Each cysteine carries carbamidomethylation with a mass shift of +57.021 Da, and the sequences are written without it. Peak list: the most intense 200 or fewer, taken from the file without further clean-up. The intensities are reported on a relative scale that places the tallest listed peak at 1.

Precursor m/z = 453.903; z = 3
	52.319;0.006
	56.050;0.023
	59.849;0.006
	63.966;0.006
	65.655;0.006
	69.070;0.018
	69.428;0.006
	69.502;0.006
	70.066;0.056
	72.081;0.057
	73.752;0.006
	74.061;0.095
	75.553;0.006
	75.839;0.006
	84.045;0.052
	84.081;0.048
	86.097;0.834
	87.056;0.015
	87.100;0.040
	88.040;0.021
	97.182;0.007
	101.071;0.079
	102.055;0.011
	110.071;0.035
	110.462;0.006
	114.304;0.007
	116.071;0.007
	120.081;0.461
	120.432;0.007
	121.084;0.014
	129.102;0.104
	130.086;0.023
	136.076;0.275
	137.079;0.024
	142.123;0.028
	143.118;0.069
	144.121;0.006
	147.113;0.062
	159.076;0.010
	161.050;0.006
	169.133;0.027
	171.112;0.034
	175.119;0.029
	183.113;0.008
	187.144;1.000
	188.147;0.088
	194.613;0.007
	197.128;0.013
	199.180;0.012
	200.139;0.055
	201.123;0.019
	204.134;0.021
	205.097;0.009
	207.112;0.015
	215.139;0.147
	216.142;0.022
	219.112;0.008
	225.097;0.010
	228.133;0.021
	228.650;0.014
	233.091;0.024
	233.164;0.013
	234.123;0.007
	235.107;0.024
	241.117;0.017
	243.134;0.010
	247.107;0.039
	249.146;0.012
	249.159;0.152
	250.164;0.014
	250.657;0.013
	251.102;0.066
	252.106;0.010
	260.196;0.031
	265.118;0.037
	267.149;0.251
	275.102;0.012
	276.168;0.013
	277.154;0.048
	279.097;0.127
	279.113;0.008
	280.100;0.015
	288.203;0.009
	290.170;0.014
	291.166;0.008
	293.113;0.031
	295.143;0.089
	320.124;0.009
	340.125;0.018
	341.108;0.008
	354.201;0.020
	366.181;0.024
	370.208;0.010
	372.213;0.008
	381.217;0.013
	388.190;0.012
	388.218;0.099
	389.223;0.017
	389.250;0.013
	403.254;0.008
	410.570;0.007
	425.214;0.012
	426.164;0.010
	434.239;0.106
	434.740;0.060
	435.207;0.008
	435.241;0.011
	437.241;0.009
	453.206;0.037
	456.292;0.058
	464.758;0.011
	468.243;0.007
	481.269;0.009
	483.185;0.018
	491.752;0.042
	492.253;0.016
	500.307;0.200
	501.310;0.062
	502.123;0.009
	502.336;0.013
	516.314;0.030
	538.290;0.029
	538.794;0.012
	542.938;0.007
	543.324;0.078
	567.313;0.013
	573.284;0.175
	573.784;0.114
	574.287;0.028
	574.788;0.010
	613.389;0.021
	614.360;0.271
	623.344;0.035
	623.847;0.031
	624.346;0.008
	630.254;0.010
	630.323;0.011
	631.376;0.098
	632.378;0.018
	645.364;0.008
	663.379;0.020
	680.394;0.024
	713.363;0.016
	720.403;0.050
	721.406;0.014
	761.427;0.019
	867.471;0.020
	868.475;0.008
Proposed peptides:
  TIYDFGFKPSGK | 99%
Monoisotopic mass: 1358.6871 Da
Share of listed intensity explained: 64%
Protein match: Alpha 1,2-mannosyltransferase (CNAG_00873, J9VP95)
Organism: Cryptococcus neoformans
Residues the ladder does not order: T1-I2
Peak labels: imm P (70.066); y1²⁺ (74.061); imm K-NH3 (84.081); imm L/I (86.097); imm L/I+i (87.100); imm D (88.040); imm F (120.081); imm F+i (121.084); y1-H2O (129.102); y1-NH3 (130.086); imm Y (136.076); imm Y+i (137.079); y1 (147.113); a2 (187.144); a2+i (188.147); y4²⁺ (194.613); b2-H2O (197.128); y2 (204.134); internal FG (205.097); b2 (215.139); b2+i (216.142); internal IY-CO (249.159); internal IY-CO+i (250.164); internal YD-CO (251.102); internal YD-CO+i (252.106); internal FK (276.168); internal IY (277.154); internal YD (279.097); internal YD+i (280.100); y3 (291.166); internal DFG (320.124); y4-H2O (370.208); y4 (388.218); y4+i (389.223); internal YDF (426.164); y8²⁺ (434.239); y8²⁺+i (434.740); y8²⁺+2i (435.241); internal YDFG (483.185); y9²⁺ (491.752); y9²⁺+i (492.253); y5 (516.314); y10²⁺ (573.284); y10²⁺+i (573.784); y10²⁺+2i (574.287); y10²⁺+3i (574.788); y6 (663.379); y7 (720.403); y7+i (721.406); y8 (867.471); y8+i (868.475)
Likely also present: FFASPLAR, charge 2, m/z 454.75; its peaks: y1 (175.119); b2 (295.143); b3 (366.181); y4 (456.292); y5 (543.324); y6 (614.360); y7 (761.427)

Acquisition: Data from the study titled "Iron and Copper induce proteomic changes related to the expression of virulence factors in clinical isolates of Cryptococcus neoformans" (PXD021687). The sample was obtained from Cryptococcus neoformans VNI. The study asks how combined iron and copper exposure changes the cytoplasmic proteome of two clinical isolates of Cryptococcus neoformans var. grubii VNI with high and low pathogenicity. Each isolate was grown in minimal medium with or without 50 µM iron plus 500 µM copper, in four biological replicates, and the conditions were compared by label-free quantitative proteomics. Recorded for this sample: strain: clinical isolate 2807 (VNI); material: cytoplasmic protein extract of yeast cells; medium: minimal medium. The protease used was trypsin. Tandem mass spectra were obtained on Q Exactive HF.